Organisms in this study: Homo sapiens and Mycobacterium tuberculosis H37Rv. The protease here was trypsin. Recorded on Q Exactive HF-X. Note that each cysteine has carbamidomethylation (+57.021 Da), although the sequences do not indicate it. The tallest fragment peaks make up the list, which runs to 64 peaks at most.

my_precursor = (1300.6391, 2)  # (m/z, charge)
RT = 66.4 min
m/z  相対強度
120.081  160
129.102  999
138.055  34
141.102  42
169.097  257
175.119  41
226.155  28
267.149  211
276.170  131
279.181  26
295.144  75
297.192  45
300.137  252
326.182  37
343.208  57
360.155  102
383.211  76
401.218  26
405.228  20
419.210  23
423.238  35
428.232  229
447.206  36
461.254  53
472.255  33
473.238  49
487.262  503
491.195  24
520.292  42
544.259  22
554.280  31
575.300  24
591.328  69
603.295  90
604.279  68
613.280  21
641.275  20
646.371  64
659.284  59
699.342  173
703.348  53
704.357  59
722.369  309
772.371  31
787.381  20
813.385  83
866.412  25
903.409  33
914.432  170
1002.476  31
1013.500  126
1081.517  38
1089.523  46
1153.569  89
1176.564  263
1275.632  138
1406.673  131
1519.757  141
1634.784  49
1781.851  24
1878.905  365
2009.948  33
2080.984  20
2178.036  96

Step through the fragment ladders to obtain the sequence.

At charge 2+, a precursor m/z of 1300.6391 gives a neutral mass of 2599.264 Da.

y series, read from the C-terminus, starting from water plus a proton (19.018):
y1 175.119: +156.101 = R
y3 343.208: +168.089 = possibly A + P (order not shown)
y5 487.262: +144.054 = possibly G + S (order not shown)
y7 699.342: +212.080 = possibly D + P (order not shown)
y8 813.385: +114.043 = N
y9 914.432: +101.047 = T
y10 1013.500: +99.068 = V
y11 1176.564: +163.064 = Y
y12 1275.632: +99.068 = V
y13 1406.673: +131.041 = M
y14 1519.757: +113.084 = L/I
y15 1634.784: +115.027 = D
y16 1781.851: +147.067 = F
y17 1878.905: +97.054 = P
y18 2009.948: +131.043 = M
y19 2080.984: +71.036 = A
y20 2178.036: +97.052 = P
The whole peptide (MH+) lies 422.23 above the last y ion, matching a stretch that the mass alone does not identify

b series | from N-terminus | start H+ (1.007):
b2 295.144: +294.137 = a gap consistent with F + F
b3 423.238: +128.094 = K
b4 520.292: +97.054 = P
b5 591.328: +71.036 = A
b6 722.369: +131.041 = M
b? 1081.517: +359.148 = a stretch that the mass alone does not identify

Sequence with mass gaps: {294.137}KPAMPFDLMVYVTN{212.080}{144.054}{168.089}R. Leu and Ile weigh the same, so both are written L.

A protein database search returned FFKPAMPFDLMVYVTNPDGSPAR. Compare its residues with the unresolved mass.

Gap 294.137 -> FF (294.137)
Gap 212.080 -> PD (212.080)
Gap 144.054 -> GS (144.053)
Gap 168.089 -> PA (168.090)
Peptide mass: 2599.260 Da (calculated).

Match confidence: very strong, 99%
Peak annotations: 487.26 y5, 1878.91 y17, 722.37 b6, 1176.56 y11, 169.10 int(PA), 300.14 int(PAM), 428.23 int(KPAM), 267.15 a2, 699.34 y7, 914.43 y9, 120.08 imm(F), 1519.76 y14, 1275.63 y12, 1406.67 y13, 276.17 int(FK), 1013.50 y10, 360.16 int(PFD), 2178.04 y20, 1153.57 y21++, 813.39 y8, 295.14 b2, 591.33 b5, 604.28 int(PFDLM), 704.36 b6-H2O, 659.28 int(PAMPFD), 343.21 y3, 703.35 int(PFDLMV), 473.24 int(PFDL), 1634.78 y15, 1089.52 y20++, 297.19 int(KPA), 520.29 b4, 141.10 int(PA-CO), 175.12 y1, 1081.52 b9, 326.18 y3-NH3, 447.21 int(AMPF), 423.24 b3, 2009.95 y18, 226.16 int(KP), 491.20 int(MPFD), 1781.85 y16, 544.26 int(PAMPF), 405.23 b3-H2O, 2080.98 y19